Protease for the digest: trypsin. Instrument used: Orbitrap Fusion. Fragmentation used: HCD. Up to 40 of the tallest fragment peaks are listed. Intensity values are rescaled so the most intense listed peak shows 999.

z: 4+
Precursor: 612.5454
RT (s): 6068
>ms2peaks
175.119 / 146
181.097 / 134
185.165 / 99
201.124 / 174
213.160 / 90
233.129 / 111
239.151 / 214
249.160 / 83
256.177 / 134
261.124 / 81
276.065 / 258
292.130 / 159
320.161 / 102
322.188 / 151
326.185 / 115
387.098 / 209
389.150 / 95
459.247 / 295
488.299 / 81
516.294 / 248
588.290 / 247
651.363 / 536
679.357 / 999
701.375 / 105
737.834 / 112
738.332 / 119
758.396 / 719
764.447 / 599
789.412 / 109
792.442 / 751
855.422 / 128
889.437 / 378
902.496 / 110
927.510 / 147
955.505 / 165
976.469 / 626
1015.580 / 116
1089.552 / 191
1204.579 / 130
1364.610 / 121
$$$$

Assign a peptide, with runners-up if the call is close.
VRPYYIYQC[Carbamidomethyl]DLSMGLEHFR
Certainty: very strong

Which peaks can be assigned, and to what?
175.12	y1
322.19	y2
459.25	y3
588.29	y4
701.38	y5
758.40	y6
889.44	y7
976.47	y8
1089.55	y9
1204.58	y10
1364.61	y11
256.18	b2
516.29	b4
679.36	b5
792.44	b6
955.51	b7
737.83	y12-H2O^2
738.33	y12-NH3^2
239.15	b2-NH3
488.30	a4
651.36	a5
764.45	a6
927.51	a7
201.12	int LS
233.13	int PY-CO
261.12	int PY
276.07	int C[Carbamidomethyl]D
292.13	int YQ
389.15	int C[Carbamidomethyl]DL

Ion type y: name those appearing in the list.
y1, y2, y3, y4, y5, y6, y7, y8, y9, y10 and y11.

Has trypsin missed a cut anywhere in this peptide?
Missed cleavages: none.